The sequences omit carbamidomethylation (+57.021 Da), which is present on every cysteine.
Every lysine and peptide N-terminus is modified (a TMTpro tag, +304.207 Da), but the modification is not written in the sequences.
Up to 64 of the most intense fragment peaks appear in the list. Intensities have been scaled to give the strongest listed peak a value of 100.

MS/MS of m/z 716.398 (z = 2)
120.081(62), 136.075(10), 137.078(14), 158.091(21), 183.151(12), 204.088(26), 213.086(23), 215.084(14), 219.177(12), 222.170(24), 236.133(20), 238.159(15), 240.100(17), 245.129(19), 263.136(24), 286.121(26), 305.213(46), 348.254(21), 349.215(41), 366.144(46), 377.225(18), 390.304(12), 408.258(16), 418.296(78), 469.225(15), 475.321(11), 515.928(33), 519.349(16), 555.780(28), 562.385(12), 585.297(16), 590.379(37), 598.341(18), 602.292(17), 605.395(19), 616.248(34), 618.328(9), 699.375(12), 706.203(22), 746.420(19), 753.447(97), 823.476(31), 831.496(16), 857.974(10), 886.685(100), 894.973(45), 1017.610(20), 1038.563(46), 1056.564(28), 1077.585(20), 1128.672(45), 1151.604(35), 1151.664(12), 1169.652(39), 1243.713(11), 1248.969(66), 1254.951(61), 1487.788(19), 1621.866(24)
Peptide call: LTAYAMTIPF
Conf.: high, 99%
Modified residues: only the fixed ones; Formula: C62[13C]7H107N11[15N]2O17S; Theoretical neutral mass: 1430.7804 Da; Explained intensity: 34%; Bond coverage: 6 of 9; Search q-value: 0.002; Organism: Homo sapiens; Peptide ends: one end was not made by the enzyme
Annotation:
120.081(62) [imm(F)], 136.075(10) [imm(Y)], 137.078(14) [none], 158.091(21) [none], 183.151(12) [none], 204.088(26) [none], 213.086(23) [none], 215.084(14) [none], 219.177(12) [none], 222.170(24) [none], 236.133(20) [none], 238.159(15) [none], 240.100(17) [none], 245.129(19) [y2-H2O], 263.136(24) [y2], 286.121(26) [none], 305.213(46) [whole tag], 348.254(21) [none], 349.215(41) [none], 366.144(46) [internal YAM], 377.225(18) [none], 390.304(12) [a1], 408.258(16) [none], 418.296(78) [b1], 469.225(15) [none], 475.321(11) [none], 515.928(33) [none], 519.349(16) [b2], 555.780(28) [none], 562.385(12) [a3], 585.297(16) [none], 590.379(37) [b3], 598.341(18) [none], 602.292(17) [none], 605.395(19) [none], 616.248(34) [none], 618.328(9) [none], 699.375(12) [none], 706.203(22) [none], 746.420(19) [none], 753.447(97) [b4], 823.476(31) [none], 831.496(16) [none], 857.974(10) [none], 886.685(100) [none], 894.973(45) [none], 1017.610(20) [none], 1038.563(46) [b7-H2O], 1056.564(28) [b7], 1077.585(20) [none], 1128.672(45) [none], 1151.604(35) [none], 1151.664(12) [none], 1169.652(39) [b8], 1243.713(11) [none], 1248.969(66) [none], 1254.951(61) [none], 1487.788(19) [none], 1621.866(24) [none]

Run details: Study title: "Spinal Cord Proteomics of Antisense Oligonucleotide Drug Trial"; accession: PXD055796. The sample comes from Homo sapiens. For digestion, trypsin was used. These are HCD spectra acquired on Orbitrap Astral.